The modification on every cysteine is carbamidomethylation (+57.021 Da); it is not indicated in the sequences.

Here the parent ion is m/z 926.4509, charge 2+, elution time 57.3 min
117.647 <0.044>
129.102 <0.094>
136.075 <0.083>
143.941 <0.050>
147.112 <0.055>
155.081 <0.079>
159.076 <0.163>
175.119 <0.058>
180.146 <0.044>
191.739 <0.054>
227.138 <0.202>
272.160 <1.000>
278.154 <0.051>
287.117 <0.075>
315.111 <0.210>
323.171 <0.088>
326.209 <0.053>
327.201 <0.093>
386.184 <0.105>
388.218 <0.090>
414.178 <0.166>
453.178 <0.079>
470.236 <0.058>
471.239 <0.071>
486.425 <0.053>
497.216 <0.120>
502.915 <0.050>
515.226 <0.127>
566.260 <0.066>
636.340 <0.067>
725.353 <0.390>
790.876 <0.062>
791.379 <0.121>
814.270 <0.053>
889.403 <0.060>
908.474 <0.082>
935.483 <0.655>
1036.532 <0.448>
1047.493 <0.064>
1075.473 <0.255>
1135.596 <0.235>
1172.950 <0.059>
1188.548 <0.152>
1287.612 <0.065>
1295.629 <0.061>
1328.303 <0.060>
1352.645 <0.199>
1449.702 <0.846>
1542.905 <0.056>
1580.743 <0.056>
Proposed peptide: SALMPGCVTPTTSLSAMK
Confidence: 0.99
Modifications: only the fixed ones
Bonds covered: 11 of 17
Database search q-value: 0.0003
Observed mass: 1850.887 Da
Identified fragments:
117.647 <0.044> ?
129.102 <0.094> y1-H2O
136.075 <0.083> ?
143.941 <0.050> ?
147.112 <0.055> y1
155.081 <0.079> int(PG)
159.076 <0.163> b2
175.119 <0.058> ?
180.146 <0.044> ?
191.739 <0.054> ?
227.138 <0.202> ?
272.160 <1.000> b3
278.154 <0.051> y2
287.117 <0.075> ?
315.111 <0.210> int(PGC)
323.171 <0.088> ?
326.209 <0.053> ?
327.201 <0.093> ?
386.184 <0.105> ?
388.218 <0.090> ?
414.178 <0.166> int(PGCV)
453.178 <0.079> ?
470.236 <0.058> ?
471.239 <0.071> ?
486.425 <0.053> ?
497.216 <0.120> ?
502.915 <0.050> ?
515.226 <0.127> int(PGCVT)
566.260 <0.066> ?
636.340 <0.067> y6
725.353 <0.390> y14++
790.876 <0.062> y15++
791.379 <0.121> ?
814.270 <0.053> ?
889.403 <0.060> ?
908.474 <0.082> ?
935.483 <0.655> y9
1036.532 <0.448> y10
1047.493 <0.064> ?
1075.473 <0.255> ?
1135.596 <0.235> y11
1172.950 <0.059> ?
1188.548 <0.152> ?
1287.612 <0.065> ?
1295.629 <0.061> y12
1328.303 <0.060> ?
1352.645 <0.199> y13
1449.702 <0.846> y14
1542.905 <0.056> ?
1580.743 <0.056> y15

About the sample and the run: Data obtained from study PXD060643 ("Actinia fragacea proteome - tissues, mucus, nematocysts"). The sample comes from Actinia fragacea. Sample details: material: nematocysts; extract: SDT buffer protein extract, trypsin digest. The digestion used trypsin. Which instrument? Q Exactive HF.